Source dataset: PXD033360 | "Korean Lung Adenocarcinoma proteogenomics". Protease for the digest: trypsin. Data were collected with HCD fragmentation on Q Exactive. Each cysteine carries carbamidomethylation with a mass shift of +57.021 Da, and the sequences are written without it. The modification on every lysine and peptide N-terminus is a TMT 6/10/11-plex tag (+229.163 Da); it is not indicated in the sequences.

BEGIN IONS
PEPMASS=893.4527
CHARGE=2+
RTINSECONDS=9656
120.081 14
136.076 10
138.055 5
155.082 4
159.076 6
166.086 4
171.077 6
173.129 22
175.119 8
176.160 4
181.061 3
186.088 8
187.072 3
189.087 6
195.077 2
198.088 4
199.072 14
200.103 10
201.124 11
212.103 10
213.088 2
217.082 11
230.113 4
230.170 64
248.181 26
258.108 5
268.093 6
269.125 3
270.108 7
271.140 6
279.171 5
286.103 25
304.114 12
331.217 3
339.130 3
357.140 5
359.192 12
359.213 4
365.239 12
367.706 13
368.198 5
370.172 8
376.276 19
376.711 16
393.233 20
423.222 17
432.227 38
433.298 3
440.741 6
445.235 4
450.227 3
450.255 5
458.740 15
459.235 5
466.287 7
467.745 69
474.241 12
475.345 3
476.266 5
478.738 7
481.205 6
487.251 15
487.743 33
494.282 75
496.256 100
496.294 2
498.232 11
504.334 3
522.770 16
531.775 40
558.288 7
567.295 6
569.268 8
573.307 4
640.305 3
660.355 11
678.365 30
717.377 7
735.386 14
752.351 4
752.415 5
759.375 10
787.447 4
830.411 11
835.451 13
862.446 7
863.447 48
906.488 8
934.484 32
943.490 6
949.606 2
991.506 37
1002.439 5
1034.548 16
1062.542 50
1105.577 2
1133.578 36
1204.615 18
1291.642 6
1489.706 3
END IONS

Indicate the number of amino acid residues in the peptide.
It contains 16 residues.

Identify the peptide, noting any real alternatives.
{"YTPSGQAGAAASESLF": 0.90}

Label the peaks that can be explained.
imm. F at 120.081 | imm. Y at 136.076 | y1 at 166.086 | AGA internal at 200.103 | AAS-H2O internal at 212.103 | AAS internal at 230.113 | whole tag at 230.170 | AGAA internal at 271.140 | y2 at 279.171 | SES-H2O internal at 286.103 | SES internal at 304.114 | a1 at 365.239 | PSGQ internal at 370.172 | b1 at 393.233 | a2 at 466.287 | b2-H2O at 476.266 | b2 at 494.282 | PSGQAG internal at 498.232 | b4-H2O at 660.355 | b4 at 678.365 | b5-H2O at 717.377 | b5 at 735.386 | a6 at 835.451 | b6 at 863.447 | a7 at 906.488 | b7 at 934.484 | b8 at 991.506 | a9 at 1034.548 | b9 at 1062.542 | a10 at 1105.577 | b10 at 1133.578 | b11 at 1204.615 | b12 at 1291.642 | b14-H2O at 1489.706

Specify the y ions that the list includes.
y1 and y2.

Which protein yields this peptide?
Fructose-bisphosphate aldolase A (ALDOA, P04075), residues 343 to 358.

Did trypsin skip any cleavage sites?
None were missed.